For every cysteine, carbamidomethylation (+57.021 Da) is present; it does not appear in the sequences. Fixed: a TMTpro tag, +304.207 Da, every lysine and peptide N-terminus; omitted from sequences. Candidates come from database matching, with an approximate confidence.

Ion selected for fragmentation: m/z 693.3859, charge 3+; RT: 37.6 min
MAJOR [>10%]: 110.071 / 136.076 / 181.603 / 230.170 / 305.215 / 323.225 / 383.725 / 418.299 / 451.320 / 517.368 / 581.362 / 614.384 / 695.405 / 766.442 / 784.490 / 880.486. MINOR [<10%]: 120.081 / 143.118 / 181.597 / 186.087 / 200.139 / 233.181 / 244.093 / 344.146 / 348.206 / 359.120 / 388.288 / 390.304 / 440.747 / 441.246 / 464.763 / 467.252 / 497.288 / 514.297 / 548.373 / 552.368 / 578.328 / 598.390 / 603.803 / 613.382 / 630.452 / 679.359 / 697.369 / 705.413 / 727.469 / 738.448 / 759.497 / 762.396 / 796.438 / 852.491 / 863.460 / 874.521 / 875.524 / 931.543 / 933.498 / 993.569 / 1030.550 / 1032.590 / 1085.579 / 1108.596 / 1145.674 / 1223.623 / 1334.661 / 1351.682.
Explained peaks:
| m/z | ion |
|---|---|
| 614.38 | y2 |
| 418.30 | b1 |
| 451.32 | y1 |
| 880.49 | b5 |
| 695.41 | b3 |
| 766.44 | b4 |
| 581.36 | b2 |
| 305.22 | intact tag |
| 784.49 | y4 |
| 136.08 | immonium Y |
| 390.30 | a1 |
| 1351.68 | b10 |
| 993.57 | b6 |
| 727.47 | y3 |
| 1223.62 | b8 |
| 186.09 | int NA |
| 852.49 | a5 |
| 738.45 | a4 |
| 1334.66 | b10-17 |
| 863.46 | b5-17 |
| 1085.58 | y7 |
| 244.09 | int DAG |
| 1108.60 | b7 |
| 344.15 | int IDD |
| 359.12 | int DDAG |
Best match: IYNANIDDAGIYK - secure
PTMs: only the fixed ones; Calculated monoisotopic mass: 2077.1341 Da; Intensity explained: 69%; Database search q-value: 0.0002; Protein: Neural cell adhesion molecule 1 (Ncam1, P13595); Precursor neutral mass: 2077.136 Da

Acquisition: Source species: Mus musculus. Sample conditions: multiplex: pooled TMTpro-16plex channels of mixed experimental conditions. The proteins underwent trypsin digestion. Which instrument and fragmentation? Orbitrap Eclipse and HCD.